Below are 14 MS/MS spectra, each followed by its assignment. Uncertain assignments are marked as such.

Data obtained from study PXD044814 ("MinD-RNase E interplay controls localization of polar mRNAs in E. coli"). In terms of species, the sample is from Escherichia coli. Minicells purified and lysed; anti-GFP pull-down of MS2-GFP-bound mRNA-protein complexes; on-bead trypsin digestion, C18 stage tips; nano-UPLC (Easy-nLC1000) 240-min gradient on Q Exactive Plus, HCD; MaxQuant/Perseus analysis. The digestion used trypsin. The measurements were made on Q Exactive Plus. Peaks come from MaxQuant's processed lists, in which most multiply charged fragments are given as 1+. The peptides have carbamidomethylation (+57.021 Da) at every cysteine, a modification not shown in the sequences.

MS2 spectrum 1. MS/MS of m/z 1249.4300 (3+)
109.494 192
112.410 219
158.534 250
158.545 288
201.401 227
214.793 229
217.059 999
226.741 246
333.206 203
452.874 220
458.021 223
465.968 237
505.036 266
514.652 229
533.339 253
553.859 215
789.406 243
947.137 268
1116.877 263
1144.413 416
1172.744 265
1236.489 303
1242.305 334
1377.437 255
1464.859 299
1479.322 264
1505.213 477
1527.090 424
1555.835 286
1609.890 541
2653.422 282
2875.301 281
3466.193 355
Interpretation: none found

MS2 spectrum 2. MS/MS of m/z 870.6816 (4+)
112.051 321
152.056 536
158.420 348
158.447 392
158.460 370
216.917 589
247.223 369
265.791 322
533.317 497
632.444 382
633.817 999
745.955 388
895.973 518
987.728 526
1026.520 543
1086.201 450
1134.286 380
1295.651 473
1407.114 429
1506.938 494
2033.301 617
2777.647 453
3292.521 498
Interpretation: none found

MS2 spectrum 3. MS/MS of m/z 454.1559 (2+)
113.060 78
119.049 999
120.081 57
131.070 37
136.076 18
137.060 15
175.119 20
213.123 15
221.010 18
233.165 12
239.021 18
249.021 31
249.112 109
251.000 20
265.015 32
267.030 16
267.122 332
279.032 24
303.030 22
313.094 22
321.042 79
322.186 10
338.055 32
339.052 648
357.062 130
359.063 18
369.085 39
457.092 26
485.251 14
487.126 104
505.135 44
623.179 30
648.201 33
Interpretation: unidentified

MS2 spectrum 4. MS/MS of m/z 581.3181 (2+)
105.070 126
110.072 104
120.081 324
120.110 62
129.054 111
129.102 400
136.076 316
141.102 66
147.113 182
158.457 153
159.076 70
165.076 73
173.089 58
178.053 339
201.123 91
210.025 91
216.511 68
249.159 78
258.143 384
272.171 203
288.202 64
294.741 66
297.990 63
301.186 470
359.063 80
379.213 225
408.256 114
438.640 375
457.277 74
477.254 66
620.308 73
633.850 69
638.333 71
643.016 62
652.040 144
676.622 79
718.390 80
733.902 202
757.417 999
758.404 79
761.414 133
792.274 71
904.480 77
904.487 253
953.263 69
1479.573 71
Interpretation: unknown

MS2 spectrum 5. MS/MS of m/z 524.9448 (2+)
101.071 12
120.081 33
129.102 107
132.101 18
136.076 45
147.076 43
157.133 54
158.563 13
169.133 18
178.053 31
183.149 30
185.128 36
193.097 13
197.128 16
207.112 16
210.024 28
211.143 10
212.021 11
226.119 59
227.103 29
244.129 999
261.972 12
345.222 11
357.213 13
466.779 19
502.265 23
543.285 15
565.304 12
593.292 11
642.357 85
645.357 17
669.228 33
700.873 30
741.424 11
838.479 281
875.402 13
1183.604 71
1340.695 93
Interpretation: no peptide assigned

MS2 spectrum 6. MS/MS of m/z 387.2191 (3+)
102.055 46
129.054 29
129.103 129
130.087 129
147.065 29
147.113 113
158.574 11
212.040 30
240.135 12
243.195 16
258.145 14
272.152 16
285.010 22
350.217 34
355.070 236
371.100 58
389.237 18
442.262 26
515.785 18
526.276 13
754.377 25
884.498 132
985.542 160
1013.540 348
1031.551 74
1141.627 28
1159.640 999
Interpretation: RRTELDIEK 0.90
Modified residues: none | Organism: Escherichia coli
Matched peaks:
102.06: imm. E
129.10: y1-H2O
130.09: y1-NH3
147.11: y1
258.15: y2-H2O
272.15: b4++
389.24: y3
526.28: b4-NH3
884.50: b7
985.54: y8-H2O
1013.54: b8
1159.64: prec

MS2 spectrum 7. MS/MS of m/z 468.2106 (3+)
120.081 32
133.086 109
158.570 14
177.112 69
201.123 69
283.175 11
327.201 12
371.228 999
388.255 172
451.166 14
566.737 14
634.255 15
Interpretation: none found

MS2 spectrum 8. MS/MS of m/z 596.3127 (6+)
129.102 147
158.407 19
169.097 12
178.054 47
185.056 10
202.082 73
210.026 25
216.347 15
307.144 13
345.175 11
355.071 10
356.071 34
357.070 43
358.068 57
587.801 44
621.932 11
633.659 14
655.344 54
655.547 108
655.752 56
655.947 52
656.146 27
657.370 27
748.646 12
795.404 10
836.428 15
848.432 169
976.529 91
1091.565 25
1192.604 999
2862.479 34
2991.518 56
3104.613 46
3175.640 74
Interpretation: not identified

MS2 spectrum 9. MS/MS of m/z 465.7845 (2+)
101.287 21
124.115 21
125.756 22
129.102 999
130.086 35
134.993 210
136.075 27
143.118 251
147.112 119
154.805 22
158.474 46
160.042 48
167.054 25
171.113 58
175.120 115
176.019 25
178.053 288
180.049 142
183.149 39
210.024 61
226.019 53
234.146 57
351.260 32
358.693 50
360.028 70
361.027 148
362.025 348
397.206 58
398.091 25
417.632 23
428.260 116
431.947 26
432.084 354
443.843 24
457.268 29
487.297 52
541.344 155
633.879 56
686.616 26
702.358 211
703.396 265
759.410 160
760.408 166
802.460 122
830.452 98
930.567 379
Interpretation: unassigned

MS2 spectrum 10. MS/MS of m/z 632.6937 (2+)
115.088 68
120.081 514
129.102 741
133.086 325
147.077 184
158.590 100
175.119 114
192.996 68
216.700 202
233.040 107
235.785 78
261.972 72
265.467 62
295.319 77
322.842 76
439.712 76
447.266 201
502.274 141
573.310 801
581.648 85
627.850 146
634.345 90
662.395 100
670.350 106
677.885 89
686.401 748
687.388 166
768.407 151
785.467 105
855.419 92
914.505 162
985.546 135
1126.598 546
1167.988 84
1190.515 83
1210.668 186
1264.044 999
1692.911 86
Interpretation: unassigned

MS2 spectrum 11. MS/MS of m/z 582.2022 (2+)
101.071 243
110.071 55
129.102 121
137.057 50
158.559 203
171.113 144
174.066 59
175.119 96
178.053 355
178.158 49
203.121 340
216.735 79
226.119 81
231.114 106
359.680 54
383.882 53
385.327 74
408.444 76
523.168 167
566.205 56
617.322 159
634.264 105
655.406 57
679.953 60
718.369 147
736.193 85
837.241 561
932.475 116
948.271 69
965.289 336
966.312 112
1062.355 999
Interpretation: no reliable match

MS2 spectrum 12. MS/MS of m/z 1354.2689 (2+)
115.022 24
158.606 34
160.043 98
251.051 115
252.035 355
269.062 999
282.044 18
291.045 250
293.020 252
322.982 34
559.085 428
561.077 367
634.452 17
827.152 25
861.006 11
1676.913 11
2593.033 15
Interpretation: no peptide assigned

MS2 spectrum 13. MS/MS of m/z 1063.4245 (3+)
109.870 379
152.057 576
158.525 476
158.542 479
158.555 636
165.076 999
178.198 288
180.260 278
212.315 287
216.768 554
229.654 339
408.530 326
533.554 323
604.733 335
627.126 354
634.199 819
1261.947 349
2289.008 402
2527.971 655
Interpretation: none found

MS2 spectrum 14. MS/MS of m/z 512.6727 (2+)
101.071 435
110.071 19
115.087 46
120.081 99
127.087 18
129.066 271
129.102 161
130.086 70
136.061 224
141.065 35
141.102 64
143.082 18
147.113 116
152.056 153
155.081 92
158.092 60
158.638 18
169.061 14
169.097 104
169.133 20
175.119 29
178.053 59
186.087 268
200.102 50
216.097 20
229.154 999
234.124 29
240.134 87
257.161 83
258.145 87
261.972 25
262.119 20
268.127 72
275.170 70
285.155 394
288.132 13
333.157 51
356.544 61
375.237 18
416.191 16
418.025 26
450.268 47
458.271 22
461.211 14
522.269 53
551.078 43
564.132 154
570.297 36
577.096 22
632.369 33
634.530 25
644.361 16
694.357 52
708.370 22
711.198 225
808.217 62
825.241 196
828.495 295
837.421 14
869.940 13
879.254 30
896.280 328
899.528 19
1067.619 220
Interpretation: unidentified